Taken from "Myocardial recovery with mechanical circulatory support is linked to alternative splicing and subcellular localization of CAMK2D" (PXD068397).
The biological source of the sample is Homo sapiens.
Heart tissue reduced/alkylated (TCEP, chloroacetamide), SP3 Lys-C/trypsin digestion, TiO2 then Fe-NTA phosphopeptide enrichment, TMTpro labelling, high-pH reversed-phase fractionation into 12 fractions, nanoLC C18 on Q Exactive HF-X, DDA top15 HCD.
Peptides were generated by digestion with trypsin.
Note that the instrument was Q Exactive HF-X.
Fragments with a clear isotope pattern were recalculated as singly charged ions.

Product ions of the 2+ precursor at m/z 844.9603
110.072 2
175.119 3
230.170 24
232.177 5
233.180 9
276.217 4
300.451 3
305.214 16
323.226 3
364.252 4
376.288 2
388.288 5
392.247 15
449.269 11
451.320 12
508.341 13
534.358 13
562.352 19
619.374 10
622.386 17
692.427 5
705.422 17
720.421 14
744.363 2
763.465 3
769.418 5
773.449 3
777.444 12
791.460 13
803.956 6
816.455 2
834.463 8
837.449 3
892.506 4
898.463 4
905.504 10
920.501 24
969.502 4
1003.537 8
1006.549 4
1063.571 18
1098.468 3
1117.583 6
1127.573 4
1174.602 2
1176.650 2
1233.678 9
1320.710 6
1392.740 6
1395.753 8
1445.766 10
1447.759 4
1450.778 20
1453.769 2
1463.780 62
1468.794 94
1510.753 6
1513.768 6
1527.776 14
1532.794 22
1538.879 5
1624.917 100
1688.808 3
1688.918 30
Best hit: [TMTpro]-SGLGTAEM[Oxidation]NGK[TMTpro]
P(correct): 99%
Mods: a TMTpro tag on the N-terminus, oxidation on M8 and a TMTpro tag on K11
Elemental formula: C58[13C]14H123N15[15N]4O24S
Calculated mass: 1687.9060 Da
Mass error: +0.0 ppm
Matched intensity: 42%
Bond coverage: 10 of 10
Organism: Homo sapiens
Order not shown by the fragments: none
Peak identities: cleaved tag at 305.21, a1 at 364.25, b1 at 392.25, b2 at 449.27, y1 at 451.32, y2 at 508.34, a3 at 534.36, b3 at 562.35, b4 at 619.37, y3 at 622.39, a5 at 692.43, y4-CH4SO at 705.42, b5 at 720.42, a6 at 763.47, y4 at 769.42, b6-H2O at 773.45, b6 at 791.46, y5-CH4SO at 834.46, a7 at 892.51, y5 at 898.46, y6-CH4SO at 905.50, b7 at 920.50, y6 at 969.50, b8-CH4SO at 1003.54, y7-CH4SO at 1006.55, y8-CH4SO at 1063.57, b9-CH4SO at 1117.58, y8 at 1127.57, b10-CH4SO at 1174.60, y9-CH4SO at 1176.65, y10-CH4SO at 1233.68, parent at 1688.92